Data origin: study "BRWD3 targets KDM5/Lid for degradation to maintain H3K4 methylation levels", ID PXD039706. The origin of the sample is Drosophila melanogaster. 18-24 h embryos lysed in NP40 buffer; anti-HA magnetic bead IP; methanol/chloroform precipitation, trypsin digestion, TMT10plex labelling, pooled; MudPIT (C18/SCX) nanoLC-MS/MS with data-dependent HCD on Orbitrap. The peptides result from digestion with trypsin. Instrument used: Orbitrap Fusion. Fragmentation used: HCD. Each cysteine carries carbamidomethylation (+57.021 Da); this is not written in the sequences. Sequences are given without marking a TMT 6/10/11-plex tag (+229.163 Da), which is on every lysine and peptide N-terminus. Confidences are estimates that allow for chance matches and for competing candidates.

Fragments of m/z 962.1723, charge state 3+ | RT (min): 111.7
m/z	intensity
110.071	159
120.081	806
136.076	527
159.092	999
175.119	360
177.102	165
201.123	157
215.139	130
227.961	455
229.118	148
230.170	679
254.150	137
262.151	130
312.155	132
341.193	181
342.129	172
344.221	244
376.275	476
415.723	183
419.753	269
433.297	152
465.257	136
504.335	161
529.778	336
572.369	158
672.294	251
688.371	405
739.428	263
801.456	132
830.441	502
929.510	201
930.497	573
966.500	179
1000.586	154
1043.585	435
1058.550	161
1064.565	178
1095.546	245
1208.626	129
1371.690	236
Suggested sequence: VVAGGGCVEAALSIYLENFATSLASR
Confidence: 90%
Mods: only the fixed ones
Molecular formula: C124[13C]4H207N32[15N]O40S
Calculated monoisotopic mass: 2883.5003 Da
Share of listed intensity explained: 36%
Cleavages seen: 9 of 25
Taxon: Drosophila melanogaster
Precursor neutral mass: 2883.495 Da
Order not fixed by the main ion series: V1-C7, A10-I14, N18-A24
Ion assignments: y1+ +R 175.119, y2+ +S 262.151, y9+ 966.500, y10+ +E 1095.546, y11+ +L 1208.626, y12+ +Y 1371.690, b7+ 830.441, b8+ +V 929.510, b9+ +E 1058.550, immonium F 120.081, immonium Y 136.076, cleaved tag 230.170